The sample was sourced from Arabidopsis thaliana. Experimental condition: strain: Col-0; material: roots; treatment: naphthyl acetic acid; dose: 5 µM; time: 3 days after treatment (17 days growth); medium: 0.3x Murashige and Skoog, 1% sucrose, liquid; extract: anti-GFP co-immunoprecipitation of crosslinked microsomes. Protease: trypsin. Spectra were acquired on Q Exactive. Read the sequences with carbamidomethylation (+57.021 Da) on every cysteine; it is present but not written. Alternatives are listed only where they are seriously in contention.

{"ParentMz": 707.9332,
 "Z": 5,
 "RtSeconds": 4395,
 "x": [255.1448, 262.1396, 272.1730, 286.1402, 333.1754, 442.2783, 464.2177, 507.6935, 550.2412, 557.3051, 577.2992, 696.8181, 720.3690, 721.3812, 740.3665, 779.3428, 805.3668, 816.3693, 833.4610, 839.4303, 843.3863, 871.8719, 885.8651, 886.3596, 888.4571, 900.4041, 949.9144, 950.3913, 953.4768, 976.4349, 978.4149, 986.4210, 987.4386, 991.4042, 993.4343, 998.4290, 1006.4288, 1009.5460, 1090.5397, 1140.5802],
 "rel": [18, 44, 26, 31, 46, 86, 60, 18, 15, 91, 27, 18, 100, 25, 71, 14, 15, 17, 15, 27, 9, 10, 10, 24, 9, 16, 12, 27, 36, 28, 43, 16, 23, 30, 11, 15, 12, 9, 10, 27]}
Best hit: GIDFKEDGNILGHKLEYNYNSHNVYIMADK, carrying a potassium ion in place of a proton (+37.956 Da) at an undetermined site, 0.40 or anything else, 0.60
Precursor neutral mass: 3534.630 Da
Identified fragments: y6 at 740.3665 | y4 at 464.2177 | y3 at 333.1754 | y2 at 262.1396 | y8 at 953.4768 | b3 at 286.1402 | b9 at 976.4349 | y5 at 577.2992 | y7 at 839.4303 | y20^3 at 816.3693 | b7 at 805.3668 | y16^2 at 1006.4288 | y9 at 1090.5397